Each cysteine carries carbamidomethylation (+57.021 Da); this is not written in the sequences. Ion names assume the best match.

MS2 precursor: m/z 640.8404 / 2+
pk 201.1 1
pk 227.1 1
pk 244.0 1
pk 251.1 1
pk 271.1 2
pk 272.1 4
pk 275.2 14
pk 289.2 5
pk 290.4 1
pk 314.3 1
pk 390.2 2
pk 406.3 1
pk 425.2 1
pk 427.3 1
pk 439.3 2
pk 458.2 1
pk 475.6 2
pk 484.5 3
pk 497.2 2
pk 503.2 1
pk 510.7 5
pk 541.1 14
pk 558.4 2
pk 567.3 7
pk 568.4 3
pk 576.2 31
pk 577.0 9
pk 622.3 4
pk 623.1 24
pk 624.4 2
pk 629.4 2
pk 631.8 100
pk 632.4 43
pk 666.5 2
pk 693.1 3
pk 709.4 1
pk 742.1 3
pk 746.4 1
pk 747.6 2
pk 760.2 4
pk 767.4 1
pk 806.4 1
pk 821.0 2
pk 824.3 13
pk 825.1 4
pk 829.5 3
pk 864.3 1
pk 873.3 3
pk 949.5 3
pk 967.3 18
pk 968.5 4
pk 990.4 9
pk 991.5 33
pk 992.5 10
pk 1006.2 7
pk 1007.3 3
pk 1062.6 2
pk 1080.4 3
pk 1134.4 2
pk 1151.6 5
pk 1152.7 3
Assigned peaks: y(2) 275.2, y(8)^2+ 484.5, y(9)^2+ 541.1, y(10)^2+ 576.2, precursor-H2O^2+ 631.8, y(5) 666.5, b(7)-H2O 760.2, y(7) 824.3, b(8)-H2O 873.3, y(8)-H2O 949.5, y(8) 967.3, b(9) 1006.2, b(9) 13C 1007.3, y(9) 1080.4, y(10) 1151.6, y(10) 13C 1152.7
Peptide matches:
1) EAIE[Methyl]GTYIDKK [90%]
PTMs: methylation on E4; Molecular formula: C57H93N13O20; Error: +0.2 ppm; Matched intensity: 51%; Backbone bonds with an ion: 6 of 10; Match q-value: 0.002; Source protein: Small ribosomal subunit protein uS17 (RPS11, P62280); Protein's organism: Homo sapiens; Order not fixed by the main ion series: G5-T6, Y7-D9

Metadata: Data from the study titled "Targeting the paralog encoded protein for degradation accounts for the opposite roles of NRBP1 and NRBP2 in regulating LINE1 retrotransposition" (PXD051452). Taxon: Homo sapiens. Conditions of this sample: strain: MCF-7; material: cells; extract: immunoprecipitate, in-gel trypsin digest. Digestion enzyme: trypsin. Expect fragment mass errors of up to 0.5 m/z.